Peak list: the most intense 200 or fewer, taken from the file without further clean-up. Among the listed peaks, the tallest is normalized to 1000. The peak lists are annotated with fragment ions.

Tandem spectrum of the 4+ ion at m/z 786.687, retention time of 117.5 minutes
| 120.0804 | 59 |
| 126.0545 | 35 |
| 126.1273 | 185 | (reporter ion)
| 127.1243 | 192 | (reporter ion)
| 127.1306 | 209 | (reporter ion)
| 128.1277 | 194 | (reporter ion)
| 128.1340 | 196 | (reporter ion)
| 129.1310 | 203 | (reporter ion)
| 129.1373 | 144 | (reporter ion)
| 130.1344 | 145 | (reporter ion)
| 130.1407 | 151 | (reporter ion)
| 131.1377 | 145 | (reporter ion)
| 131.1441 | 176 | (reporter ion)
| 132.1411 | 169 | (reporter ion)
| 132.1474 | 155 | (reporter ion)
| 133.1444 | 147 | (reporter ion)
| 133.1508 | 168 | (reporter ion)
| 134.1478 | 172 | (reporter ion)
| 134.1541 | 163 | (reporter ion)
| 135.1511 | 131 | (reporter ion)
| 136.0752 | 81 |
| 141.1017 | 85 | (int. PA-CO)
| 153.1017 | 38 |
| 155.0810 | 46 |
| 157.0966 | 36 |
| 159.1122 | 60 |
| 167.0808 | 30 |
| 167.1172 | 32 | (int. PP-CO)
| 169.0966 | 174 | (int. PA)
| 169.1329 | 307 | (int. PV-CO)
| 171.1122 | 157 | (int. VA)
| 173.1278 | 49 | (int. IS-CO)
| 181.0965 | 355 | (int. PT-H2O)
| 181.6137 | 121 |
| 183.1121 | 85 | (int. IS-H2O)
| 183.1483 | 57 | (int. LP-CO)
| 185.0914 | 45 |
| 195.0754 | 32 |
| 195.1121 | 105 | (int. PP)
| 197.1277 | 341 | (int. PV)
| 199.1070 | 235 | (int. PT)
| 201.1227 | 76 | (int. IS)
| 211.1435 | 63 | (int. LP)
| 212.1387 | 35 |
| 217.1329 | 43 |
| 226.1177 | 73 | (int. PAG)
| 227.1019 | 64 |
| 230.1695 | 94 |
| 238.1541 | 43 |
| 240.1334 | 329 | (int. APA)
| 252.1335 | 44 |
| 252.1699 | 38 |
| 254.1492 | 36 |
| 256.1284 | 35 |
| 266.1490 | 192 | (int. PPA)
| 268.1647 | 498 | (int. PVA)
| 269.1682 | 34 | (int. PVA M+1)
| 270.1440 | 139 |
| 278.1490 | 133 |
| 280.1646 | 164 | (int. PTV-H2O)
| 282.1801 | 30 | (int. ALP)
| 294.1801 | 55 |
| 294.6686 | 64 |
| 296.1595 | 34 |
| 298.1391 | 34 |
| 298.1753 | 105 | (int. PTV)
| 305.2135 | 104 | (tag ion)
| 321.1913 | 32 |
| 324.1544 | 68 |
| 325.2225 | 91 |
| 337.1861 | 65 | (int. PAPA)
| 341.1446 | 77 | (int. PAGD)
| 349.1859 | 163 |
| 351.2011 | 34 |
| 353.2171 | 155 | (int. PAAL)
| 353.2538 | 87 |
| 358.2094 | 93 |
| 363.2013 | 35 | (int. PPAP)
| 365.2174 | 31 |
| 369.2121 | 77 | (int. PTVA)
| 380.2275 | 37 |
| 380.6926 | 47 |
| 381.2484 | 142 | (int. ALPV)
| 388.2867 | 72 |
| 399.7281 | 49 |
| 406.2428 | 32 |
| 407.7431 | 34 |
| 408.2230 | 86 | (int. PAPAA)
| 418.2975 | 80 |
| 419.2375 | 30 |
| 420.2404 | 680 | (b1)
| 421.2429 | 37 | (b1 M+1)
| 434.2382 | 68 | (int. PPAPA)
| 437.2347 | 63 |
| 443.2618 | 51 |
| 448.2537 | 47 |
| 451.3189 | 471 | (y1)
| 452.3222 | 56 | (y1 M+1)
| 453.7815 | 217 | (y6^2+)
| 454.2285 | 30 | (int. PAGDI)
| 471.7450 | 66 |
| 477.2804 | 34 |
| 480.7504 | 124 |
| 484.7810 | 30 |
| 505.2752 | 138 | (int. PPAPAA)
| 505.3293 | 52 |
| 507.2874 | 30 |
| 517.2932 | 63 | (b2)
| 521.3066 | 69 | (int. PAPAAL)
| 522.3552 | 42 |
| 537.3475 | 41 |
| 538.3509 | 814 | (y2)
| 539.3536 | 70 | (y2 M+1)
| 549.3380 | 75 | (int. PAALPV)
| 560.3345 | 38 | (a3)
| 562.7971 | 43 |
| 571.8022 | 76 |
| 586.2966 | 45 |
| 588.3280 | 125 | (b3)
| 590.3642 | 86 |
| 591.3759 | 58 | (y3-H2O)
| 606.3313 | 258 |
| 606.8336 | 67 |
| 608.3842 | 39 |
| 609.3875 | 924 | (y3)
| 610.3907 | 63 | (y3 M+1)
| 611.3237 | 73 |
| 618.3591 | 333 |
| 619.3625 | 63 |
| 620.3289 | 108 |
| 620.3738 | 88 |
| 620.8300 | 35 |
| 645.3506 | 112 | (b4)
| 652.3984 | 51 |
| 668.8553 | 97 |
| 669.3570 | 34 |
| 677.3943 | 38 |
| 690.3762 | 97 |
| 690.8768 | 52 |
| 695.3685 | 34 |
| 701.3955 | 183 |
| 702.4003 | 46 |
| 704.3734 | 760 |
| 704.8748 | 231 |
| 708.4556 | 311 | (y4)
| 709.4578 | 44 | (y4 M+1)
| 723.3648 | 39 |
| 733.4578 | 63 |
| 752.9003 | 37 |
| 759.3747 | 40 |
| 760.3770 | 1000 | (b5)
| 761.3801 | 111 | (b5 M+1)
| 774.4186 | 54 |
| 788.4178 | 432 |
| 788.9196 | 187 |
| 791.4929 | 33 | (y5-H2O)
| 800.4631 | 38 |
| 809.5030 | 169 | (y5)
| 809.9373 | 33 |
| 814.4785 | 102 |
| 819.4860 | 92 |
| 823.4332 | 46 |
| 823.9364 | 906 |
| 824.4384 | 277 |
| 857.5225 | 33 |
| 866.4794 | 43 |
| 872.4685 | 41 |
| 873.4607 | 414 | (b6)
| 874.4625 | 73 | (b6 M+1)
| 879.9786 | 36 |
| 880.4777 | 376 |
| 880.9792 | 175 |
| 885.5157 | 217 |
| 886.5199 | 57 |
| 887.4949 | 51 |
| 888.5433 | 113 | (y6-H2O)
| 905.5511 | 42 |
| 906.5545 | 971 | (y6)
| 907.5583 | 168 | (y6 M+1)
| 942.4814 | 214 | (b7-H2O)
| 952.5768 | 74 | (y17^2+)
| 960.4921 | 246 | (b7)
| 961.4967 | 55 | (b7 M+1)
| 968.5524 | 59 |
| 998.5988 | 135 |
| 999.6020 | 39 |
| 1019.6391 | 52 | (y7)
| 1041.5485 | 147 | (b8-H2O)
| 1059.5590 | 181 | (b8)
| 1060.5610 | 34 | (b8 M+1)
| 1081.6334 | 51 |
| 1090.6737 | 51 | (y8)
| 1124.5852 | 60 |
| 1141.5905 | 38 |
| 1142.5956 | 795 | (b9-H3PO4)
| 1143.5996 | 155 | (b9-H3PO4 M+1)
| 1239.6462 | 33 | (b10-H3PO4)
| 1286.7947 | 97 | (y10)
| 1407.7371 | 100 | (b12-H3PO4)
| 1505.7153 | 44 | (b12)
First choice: [+304.2071]-DPAGDISVT[+79.9663]PPAPAALPVALPTVASK[+304.2071]
Assignment confidence: 99%
PTMs: a TMTpro tag on the N-terminus, phosphorylation on T9 and a TMTpro tag on K26 | Explained intensity: 64% | Backbone bonds with an ion: 19 of 25 | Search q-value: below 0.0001 | From protein: InaD-like protein (PATJ, Q8NI35) | Organism: Homo sapiens | Order taken from the database: P10-A12, P13-L16, P17-V18

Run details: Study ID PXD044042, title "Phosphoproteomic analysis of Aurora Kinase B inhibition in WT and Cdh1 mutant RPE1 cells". organism=Homo sapiens. The sample: strain: RPE1; material: cells; tmt mix: wild type and Cdh1 mutant, barasertib and untreated. Digested with trypsin. Tandem mass spectra were obtained on Orbitrap Eclipse by means of HCD fragmentation.